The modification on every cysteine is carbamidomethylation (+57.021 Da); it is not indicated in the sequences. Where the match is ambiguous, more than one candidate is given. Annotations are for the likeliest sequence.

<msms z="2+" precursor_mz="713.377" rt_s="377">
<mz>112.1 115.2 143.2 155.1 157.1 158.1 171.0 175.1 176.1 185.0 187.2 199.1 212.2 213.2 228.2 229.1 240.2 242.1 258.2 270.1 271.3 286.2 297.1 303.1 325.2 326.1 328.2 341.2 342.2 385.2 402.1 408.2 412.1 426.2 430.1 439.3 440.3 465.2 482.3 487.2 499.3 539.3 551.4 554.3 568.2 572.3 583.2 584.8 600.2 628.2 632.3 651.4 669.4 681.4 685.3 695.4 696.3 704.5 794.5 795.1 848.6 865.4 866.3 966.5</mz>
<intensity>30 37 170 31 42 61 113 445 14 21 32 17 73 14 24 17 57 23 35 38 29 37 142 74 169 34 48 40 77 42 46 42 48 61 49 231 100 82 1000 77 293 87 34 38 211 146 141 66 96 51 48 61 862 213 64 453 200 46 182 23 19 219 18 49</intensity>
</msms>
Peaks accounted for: y1 = 175.1, y2 = 303.1, y3 = 440.3, y4 = 568.2, y5 = 681.4, y6 = 794.5, y7 = 865.4, y8 = 966.5, y10 2+ = 584.8, b2 = 171.0, b3 = 258.2, b7 = 632.3, y1-H2O = 157.1, y1-NH3 = 158.1, y2-NH3 = 286.2, b3-H2O = 240.2, a2 = 143.2, precursor-H2O 2+ = 704.5, y7 iso1 = 866.3
Leading candidate: GLSSDTALIQHQR (firm)
Theoretical neutral mass: 1424.7372 Da | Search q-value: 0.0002 | Observed mass: 1424.739 Da | Order not fixed by the main ion series: G1-L2, S4-D5

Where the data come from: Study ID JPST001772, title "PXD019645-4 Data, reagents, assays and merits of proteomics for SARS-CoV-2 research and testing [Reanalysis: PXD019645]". Proteolytic enzyme: trypsin. The experiment used Orbitrap Fusion Lumos as its mass spectrometer. Fragment m/z values are accurate only to about 0.5.